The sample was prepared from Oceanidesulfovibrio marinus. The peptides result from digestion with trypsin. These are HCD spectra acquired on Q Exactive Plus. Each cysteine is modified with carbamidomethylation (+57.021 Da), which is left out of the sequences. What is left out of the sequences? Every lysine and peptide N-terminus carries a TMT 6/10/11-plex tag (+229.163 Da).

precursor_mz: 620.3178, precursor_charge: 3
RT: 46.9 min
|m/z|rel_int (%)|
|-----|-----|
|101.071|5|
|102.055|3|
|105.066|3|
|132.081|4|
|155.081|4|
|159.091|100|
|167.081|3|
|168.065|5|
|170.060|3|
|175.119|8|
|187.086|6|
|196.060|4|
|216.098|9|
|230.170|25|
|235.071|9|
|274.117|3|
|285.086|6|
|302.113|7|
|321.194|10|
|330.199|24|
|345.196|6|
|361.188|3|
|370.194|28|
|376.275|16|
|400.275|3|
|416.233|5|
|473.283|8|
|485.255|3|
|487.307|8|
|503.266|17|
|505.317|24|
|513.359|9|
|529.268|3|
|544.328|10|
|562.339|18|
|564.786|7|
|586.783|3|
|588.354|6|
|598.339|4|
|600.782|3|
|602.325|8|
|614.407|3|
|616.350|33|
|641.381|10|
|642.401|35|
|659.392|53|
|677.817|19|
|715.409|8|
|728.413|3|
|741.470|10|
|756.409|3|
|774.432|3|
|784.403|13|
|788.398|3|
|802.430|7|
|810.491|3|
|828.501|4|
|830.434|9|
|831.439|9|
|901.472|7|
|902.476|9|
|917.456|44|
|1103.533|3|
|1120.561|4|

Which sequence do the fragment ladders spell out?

The precursor sits at m/z 620.3178 with charge 3+, so the neutral mass is 1857.932 Da.

y ladder, starting at 19.018 for water plus a proton, read from the C-terminus:
y1 376.275: +357.257 = K(+229.16)
y2 505.317: +129.042 = E
y3 562.339: +57.022 = G
y4 659.392: +97.053 = P
y5 756.409: +97.017 = N(-17.03)
MH+ minus the last y ion: 1102.53 = a gap, left open

b ladder, starting at 1.007 for a proton, read from the N-terminus:
b1 345.196: +344.189 = D with the terminal +229.16
b2 416.233: +71.037 = A
b3 503.266: +87.033 = S
b4 616.350: +113.084 = L/I
b5 802.430: +186.080 = W
b6 917.456: +115.026 = D
b7 1103.533: +186.077 = W

The matched peptide reads DASLWDWN(-17.03)PGEK and has a calculated mass of 1857.930 Da. Caveat: nothing in these steps tells L from I.

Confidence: 90%
Labelled peaks: y1 376.275, y2 505.317, y3 562.339, y4 659.392, y4^2+ 330.199, y5 756.409, b1 345.196, b2 416.233, b3 503.266, b4 616.350, b5 802.430, b6 917.456, b7 1103.533, y2-H2O 487.307, y3-H2O 544.328, y4-H2O 641.381, y4-H2O^2+ 321.194, y5-NH3^2+ 370.194, b3-H2O 485.255, b4-H2O 598.339, a4 588.354, a5 774.432, PG internal 155.081, WD-CO internal 274.117, WD internal 302.113, imm. E 102.055, imm. W 159.091, intact tag 230.170